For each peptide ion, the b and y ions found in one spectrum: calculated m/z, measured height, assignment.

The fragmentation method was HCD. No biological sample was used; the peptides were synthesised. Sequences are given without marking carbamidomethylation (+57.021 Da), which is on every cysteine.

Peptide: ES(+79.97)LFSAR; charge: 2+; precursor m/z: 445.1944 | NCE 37
175.119	330 = y1
240.632	30 = y4 2+
246.156	170 = y2
297.048	10 = b2
333.188	969 = y3
480.257	999 = y4
593.341	90 = y5

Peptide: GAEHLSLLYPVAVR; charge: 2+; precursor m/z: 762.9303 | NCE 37
129.066	40 = b2
175.119	300 = y1
258.108	10 = b3
274.187	30 = y2
345.224	60 = y3
395.167	480 = b4
444.293	20 = y4
508.251	210 = b5
541.346	330 = y5
595.283	110 = b6
634.380	30 = y11 2+
704.409	300 = y6
708.367	70 = b7
817.493	340 = y7
821.452	50 = b8
930.577	240 = y8
984.515	20 = b9
1017.609	999 = y9
1130.693	470 = y10
1267.752	50 = y11

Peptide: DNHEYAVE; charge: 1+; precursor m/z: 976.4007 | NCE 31
367.136	629 = b3
496.179	999 = b4
659.242	519 = b5
730.279	609 = b6
747.331	70 = y6
829.348	160 = b7

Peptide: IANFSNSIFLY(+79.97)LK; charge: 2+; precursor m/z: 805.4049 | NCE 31
147.113	110 = y1
185.128	380 = b2
260.197	220 = y2
299.171	619 = b3
446.240	90 = b4
503.227	649 = y3
533.272	20 = b5
616.311	470 = y4
647.315	60 = b6
656.323	40 = y10 2+
713.344	20 = y11 2+
734.347	40 = b7
763.379	989 = y5
847.431	10 = b8
876.463	320 = y6
963.495	390 = y7
994.499	20 = b9
1077.538	410 = y8
1164.570	999 = y9
1311.638	320 = y10
1425.681	170 = y11
1496.719	90 = y12

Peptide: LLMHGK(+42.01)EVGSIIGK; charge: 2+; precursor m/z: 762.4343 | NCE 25
147.113	70 = y1
204.134	460 = y2
227.175	130 = b2
317.218	350 = y3
430.302	40 = y4
495.275	210 = b4
547.787	140 = b10 2+
583.830	869 = y11 2+
649.350	999 = y12 2+
673.424	50 = y7
705.892	170 = y13 2+
722.402	110 = b6
802.467	120 = y8
851.444	140 = b7
950.513	210 = b8
1007.534	40 = b9
1029.594	450 = y10
1094.566	210 = b10
1166.653	240 = y11
1207.650	370 = b11
1297.693	60 = y12
1320.734	420 = b12
1377.756	50 = b13

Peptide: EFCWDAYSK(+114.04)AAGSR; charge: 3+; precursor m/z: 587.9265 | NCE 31
175.119	90 = y1
262.151	40 = y2
277.118	70 = b2
319.172	460 = y3
352.196	210 = y6 2+
390.210	739 = y4
395.712	370 = y7 2+
437.149	70 = b3
461.247	999 = y5
477.244	310 = y8 2+
512.762	120 = y9 2+
570.276	170 = y10 2+
623.228	20 = b4
663.315	260 = y11 2+
703.385	210 = y6
738.255	20 = b5
743.331	190 = y12 2+
790.417	519 = y7
809.292	30 = b6
953.480	210 = y8
1024.517	160 = y9
1139.544	160 = y10

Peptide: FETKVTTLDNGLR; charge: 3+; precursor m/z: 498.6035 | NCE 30
175.119	120 = y1
277.118	180 = b2
287.651	20 = y5 2+
288.203	20 = y2
344.193	30 = y6 2+
345.224	140 = y3
378.166	20 = b3
404.216	20 = b7 2+
459.267	430 = y4
506.261	10 = b4
558.822	60 = y10 2+
574.294	999 = y5
575.293	250 = b10 2+
603.804	20 = b11 2+
605.329	60 = b5
609.346	150 = y11 2+
673.867	60 = y12 2+
687.378	220 = y6
706.377	50 = b6
788.426	110 = y7
807.425	150 = b7
889.474	210 = y8
988.542	150 = y9

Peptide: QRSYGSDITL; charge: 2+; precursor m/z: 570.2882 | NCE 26
132.102	130 = y1
233.150	779 = y2
285.167	20 = b2
397.675	210 = b7 2+
454.217	110 = b8 2+
504.741	579 = b9 2+
535.262	30 = b4
592.284	30 = b5
679.316	50 = b6
794.343	949 = b7
907.427	999 = b8
1008.474	190 = b9

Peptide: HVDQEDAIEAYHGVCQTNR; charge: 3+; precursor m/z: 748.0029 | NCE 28
237.135	636 = b2
352.162	91 = b3
486.227	272 = y8 2+
519.230	91 = b9 2+
603.278	182 = y10 2+
678.299	182 = y5
704.810	182 = b12 2+
724.290	91 = b6
733.321	182 = b13 2+
759.860	182 = y13 2+
795.327	182 = b7
834.389	636 = y7
908.411	91 = b8
945.924	91 = y16 2+
971.448	272 = y8
1003.437	999 = y17 2+
1052.971	272 = y18 2+
1108.491	182 = b10
1271.554	182 = b11